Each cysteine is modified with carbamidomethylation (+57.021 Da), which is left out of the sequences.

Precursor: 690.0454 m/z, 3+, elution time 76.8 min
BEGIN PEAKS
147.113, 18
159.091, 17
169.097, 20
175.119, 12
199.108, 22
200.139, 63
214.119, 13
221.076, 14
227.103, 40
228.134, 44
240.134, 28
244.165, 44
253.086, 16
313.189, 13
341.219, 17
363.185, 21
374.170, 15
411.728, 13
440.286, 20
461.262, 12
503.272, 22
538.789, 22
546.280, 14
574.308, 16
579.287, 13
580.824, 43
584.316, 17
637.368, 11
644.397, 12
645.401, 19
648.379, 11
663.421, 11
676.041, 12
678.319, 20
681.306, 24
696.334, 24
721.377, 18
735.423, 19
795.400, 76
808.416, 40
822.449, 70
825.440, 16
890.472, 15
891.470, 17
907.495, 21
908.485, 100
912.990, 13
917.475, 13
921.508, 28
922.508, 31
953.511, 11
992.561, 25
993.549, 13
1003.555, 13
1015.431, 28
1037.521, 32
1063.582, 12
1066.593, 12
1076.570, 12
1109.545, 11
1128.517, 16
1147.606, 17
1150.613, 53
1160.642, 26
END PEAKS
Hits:
  (+43.01)-DISHSIVLPAAVSSAHPVPK | 99%
Mass error: +1.5 ppm
Share of listed intensity explained: 51%
Residues whose order the peaks leave open: D1-I6, A15-H16, P17-V18
Assigned peaks: 147.113 y1 | 244.165 y2 | 440.286 y4 | 648.379 y6 | 735.423 y7 | 822.449 y8 | 411.728 y8^2 | 921.508 y9 | 461.262 y9^2 | 992.561 y10 | 1063.582 y11 | 1160.642 y12 | 580.824 y12^2 | 637.368 y13^2 | 696.334 b6 | 795.400 b7 | 908.485 b8 | 503.272 b9^2 | 1076.570 b10 | 538.789 b10^2 | 1147.606 b11 | 574.308 b11^2 | 912.990 b18^2 | 678.319 b6-H2O | 890.472 b8-H2O | 169.097 int PA | 240.134 int PAA | 922.508 y9 13C

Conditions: The sample is from Homo sapiens. Experimental condition: strain: U2OS; treatment: hydroxyurea; time: 24 h; extract: His10-SUMO-2 conjugate purification (denaturing). Digestion was done with trypsin. Fragmentation was done with HCD.